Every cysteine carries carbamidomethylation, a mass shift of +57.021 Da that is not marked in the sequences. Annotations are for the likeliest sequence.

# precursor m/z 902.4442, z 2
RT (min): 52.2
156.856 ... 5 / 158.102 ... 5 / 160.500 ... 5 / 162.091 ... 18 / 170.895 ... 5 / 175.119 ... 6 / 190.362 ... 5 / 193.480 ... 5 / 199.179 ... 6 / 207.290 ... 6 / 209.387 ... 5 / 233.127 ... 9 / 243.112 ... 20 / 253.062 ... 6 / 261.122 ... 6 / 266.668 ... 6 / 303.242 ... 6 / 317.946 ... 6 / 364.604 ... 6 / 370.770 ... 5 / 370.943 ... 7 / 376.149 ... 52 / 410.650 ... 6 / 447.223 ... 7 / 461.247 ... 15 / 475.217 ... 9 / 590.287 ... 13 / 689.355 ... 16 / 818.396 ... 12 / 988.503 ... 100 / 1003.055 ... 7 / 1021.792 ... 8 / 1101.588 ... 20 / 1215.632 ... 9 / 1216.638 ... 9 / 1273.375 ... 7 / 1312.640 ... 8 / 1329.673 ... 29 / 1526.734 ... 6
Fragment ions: 175.119 y1 +R | 461.247 y4 +TNA | 590.287 y5 +E | 689.355 y6 +V | 818.396 y7 +E | 988.503 y9 +GL | 1101.588 y10 +I | 1215.632 y11 +N | 1329.673 y12 +N | 261.122 b2 +[+42.0106]-FA | 376.149 b3 +D | 475.217 b4 +V | 1312.640 y12-17 | 1526.734 y14-17 | 243.112 b2-18 | 162.091 a1 | 233.127 a2 | 447.223 a4 | 1216.638 y11 M+1
Candidate sequences:
#1 [+42.0106]-FADVNNIGLEVETNAR (85%)
Modified residues: acetylation on the N-terminus | Chemical formula: C77H122N22O28 | Calculated mass: 1802.8799 Da | Error: -3.3 ppm | Explained intensity: 76% | Backbone bonds with an ion: 11 of 15 | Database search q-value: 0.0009 | Protein match: TonB-dependent receptor (Fjoh_1260, A5FKG9) | Species: Flavobacterium johnsoniae | Neutral mass: 1802.874 Da

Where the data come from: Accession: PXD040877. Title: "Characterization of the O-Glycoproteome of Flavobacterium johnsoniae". The biological source of the sample is Flavobacterium johnsoniae UW101. The sample: strain: UW101; extract: SDS-PAGE gel bands, trypsin digest. Protease: trypsin. Data were collected on Orbitrap Fusion Lumos.